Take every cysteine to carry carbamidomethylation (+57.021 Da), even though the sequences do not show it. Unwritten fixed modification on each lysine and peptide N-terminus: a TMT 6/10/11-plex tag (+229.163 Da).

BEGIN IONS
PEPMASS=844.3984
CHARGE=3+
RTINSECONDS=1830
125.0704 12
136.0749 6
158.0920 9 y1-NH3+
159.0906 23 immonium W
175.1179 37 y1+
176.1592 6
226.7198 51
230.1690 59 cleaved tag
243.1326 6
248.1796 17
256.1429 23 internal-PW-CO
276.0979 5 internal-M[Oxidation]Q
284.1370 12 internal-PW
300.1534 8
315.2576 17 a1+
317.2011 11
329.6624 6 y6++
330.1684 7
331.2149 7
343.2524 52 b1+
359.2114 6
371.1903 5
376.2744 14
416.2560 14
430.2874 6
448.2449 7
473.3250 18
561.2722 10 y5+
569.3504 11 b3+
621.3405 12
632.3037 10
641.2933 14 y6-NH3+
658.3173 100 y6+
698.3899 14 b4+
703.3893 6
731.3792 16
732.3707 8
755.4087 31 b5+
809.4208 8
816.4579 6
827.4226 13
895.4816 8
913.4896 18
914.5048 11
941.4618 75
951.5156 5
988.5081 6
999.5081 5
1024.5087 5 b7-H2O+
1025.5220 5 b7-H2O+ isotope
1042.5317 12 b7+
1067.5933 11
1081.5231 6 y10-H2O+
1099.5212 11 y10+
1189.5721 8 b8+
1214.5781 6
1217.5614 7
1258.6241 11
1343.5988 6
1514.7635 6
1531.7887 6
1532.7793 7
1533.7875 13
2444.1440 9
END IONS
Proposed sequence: IPEEGWTM[Oxidation]QDGTPWPGNNTR
Chance of being right: 98%
Mods: oxidation on M8
Formula: C107[13C]4H164N29[15N]O36S
Error: -0.6 ppm
Cleavages seen: 10 of 19
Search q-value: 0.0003
Neutral mass: 2530.173 Da
Stretches of unproven order: P2-E3, W6-T7, Q9-D10, G11-W14, G16-T19

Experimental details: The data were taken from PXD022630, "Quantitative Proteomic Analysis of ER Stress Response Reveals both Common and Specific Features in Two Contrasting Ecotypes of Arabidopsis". Taxonomy: Arabidopsis thaliana. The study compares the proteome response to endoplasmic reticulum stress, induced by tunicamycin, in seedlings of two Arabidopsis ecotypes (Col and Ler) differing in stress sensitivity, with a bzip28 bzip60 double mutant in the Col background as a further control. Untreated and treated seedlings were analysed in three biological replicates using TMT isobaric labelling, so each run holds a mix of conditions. Conditions of this sample: material: whole seedlings. Cleavage enzyme: trypsin. For these measurements the instrument was Q Exactive and fragmentation was done by HCD.